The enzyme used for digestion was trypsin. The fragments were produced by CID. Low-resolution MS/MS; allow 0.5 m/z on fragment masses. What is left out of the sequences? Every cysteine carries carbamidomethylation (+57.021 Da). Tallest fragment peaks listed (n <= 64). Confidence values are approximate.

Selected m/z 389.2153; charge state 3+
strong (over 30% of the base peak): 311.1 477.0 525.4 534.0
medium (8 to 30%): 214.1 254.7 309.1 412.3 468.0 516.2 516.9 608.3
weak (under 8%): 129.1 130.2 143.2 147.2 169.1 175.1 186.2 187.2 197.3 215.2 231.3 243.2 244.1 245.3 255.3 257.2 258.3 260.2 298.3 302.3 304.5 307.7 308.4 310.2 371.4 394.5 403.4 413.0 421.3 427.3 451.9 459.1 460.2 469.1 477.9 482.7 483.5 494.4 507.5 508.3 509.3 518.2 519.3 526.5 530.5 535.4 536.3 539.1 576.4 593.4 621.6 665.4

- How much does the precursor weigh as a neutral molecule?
  Neutral mass = 3 × (m/z − 1.00728) = 1164.624 Da.

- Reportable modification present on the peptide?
  No, nothing to report.

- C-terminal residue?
  That is arginine (R).

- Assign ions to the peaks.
  y1 +R	175.1
y3 +PV	371.4
y4++ +H	254.7
y5++ +L	311.1
y7++ +TT	412.3
y8++ +E	477.0
y9++ +N	534.0
b2 +VN	214.1
y8-H2O++	468.0
b4-NH3	427.3

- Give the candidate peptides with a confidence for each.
  VNETTLHPVR (0.99)

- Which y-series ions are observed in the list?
  y1, y3, y4, y5, y7, y8 and y9.

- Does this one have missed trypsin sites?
  The peptide contains none.

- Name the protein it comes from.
  peptidylprolyl isomerase (prsA, Q6MR41, Bdellovibrio bacteriovorus), residues 69 to 78.

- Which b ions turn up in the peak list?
  b2.